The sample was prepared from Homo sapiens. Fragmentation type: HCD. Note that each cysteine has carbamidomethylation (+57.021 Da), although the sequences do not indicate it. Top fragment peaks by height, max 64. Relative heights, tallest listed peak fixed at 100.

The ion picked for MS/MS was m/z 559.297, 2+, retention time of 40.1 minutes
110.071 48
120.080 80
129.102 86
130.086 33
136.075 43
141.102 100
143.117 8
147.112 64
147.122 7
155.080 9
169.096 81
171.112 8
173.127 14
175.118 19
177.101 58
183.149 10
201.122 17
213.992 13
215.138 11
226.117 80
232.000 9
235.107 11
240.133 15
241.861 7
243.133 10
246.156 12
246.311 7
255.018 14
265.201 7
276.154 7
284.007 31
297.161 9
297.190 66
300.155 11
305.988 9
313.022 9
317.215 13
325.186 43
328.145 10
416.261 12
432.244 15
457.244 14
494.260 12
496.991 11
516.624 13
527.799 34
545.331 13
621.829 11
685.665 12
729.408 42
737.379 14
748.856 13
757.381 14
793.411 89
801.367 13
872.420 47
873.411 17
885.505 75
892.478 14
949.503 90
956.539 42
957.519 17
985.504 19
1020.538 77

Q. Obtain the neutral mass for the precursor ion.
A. (m/z − 1.00728) × 2 = 1116.579 Da.

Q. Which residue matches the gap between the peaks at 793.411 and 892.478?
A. Difference 99.067, in line with valine (V) (residue mass 99.068).

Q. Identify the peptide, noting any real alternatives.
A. PAGVTM[Oxidation]IDAVK
Match confidence: 0.99
Not ruled out: -

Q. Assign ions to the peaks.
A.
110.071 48 unknown
120.080 80 unknown
129.102 86 y1-H2O
130.086 33 y1-NH3
136.075 43 unknown
141.102 100 a2
143.117 8 int(AV-CO)
147.112 64 y1
147.122 7 unknown
155.080 9 unknown
169.096 81 b2
171.112 8 int(AV)
173.127 14 int(VT-CO)
175.118 19 unknown
177.101 58 unknown
183.149 10 unknown
201.122 17 int(VT)
213.992 13 unknown
215.138 11 unknown
226.117 80 b3
232.000 9 unknown
235.107 11 unknown
240.133 15 unknown
241.861 7 unknown
243.133 10 unknown
246.156 12 unknown
246.311 7 unknown
255.018 14 unknown
265.201 7 unknown
276.154 7 unknown
284.007 31 unknown
297.161 9 unknown
297.190 66 a4
300.155 11 int(IDA)
305.988 9 unknown
313.022 9 unknown
317.215 13 y3
325.186 43 b4
328.145 10 unknown
416.261 12 unknown
432.244 15 y4
457.244 14 unknown
494.260 12 unknown
496.991 11 unknown
516.624 13 unknown
527.799 34 unknown
545.331 13 y5
621.829 11 unknown
685.665 12 unknown
729.408 42 y7-CH4SO
737.379 14 b8-CH4SO
748.856 13 unknown
757.381 14 unknown
793.411 89 y7
801.367 13 b8
872.420 47 b9
873.411 17 unknown
885.505 75 y9-CH4SO
892.478 14 y8
949.503 90 y9
956.539 42 y10-CH4SO
957.519 17 unknown
985.504 19 unknown
1020.538 77 y10

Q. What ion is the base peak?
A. At m/z 141.102 the ion is a2, which denotes the first 2 residues (PA), charge 1+, minus CO.

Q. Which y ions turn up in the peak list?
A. y1, y3, y4, y5, y7, y8, y9 and y10.